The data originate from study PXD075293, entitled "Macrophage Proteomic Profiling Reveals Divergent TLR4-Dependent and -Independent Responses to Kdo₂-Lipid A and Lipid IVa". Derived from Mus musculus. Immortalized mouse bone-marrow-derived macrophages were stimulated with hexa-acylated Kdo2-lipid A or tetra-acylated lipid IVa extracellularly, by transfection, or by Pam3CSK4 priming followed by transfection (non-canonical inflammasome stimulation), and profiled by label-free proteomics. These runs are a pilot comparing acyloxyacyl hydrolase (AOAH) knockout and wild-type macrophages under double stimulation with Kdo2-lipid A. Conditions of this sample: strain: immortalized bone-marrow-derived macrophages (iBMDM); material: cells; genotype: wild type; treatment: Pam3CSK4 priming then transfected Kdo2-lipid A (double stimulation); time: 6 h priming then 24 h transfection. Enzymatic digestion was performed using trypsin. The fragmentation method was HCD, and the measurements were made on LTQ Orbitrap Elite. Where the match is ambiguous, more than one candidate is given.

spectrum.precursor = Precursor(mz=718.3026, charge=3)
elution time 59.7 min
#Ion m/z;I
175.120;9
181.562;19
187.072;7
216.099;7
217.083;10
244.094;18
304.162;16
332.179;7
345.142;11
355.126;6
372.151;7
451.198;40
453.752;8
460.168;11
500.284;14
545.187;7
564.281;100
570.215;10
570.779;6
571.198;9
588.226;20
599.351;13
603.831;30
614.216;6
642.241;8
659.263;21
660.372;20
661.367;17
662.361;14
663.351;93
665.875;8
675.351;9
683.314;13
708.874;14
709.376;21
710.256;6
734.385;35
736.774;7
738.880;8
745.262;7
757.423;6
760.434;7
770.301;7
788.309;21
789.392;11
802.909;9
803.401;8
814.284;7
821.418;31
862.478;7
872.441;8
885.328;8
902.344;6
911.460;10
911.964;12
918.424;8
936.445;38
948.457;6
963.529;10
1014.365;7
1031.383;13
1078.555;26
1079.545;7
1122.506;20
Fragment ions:
564.281: y4+
663.351: y5+
451.198: y3+
936.445: y8+
734.385: y6+
821.418: y7+
659.263: b6+
788.309: b7+
1122.506: y10+
588.226: b5+
244.094: int(QD)
304.162: y2+
500.284: y4-CH4SO+
1031.383: b9+
599.351: y5-CH4SO+
460.168: b4+
345.142: b3+
570.215: b5-H2O+
217.083: b2+
571.198: b5-NH3+
175.120: y1+
642.241: b6-NH3+
803.401: y7-H2O+
885.328: b8-NH3+
187.072: int(EG)
332.179: y5++
372.151: int(QDQ)
1014.365: b9-NH3+
770.301: b7-H2O+
216.099: int(QD-CO)
902.344: b8+
757.423: y7-CH4SO+
Hits:
1. SEQDQAENEGEDSAVLM[+15.9949]ER (0.99)
PTMs: oxidation on M17
Molecular formula: C83H133N25O40S
Precursor mass error: -0.1 ppm
Intensity explained: 64%
Source protein: Eukaryotic translation initiation factor 3 subunit C (Eif3c, Q8R1B4)
Protein positions: 530-548
Species: Mus musculus
Precursor neutral mass: 2151.886 Da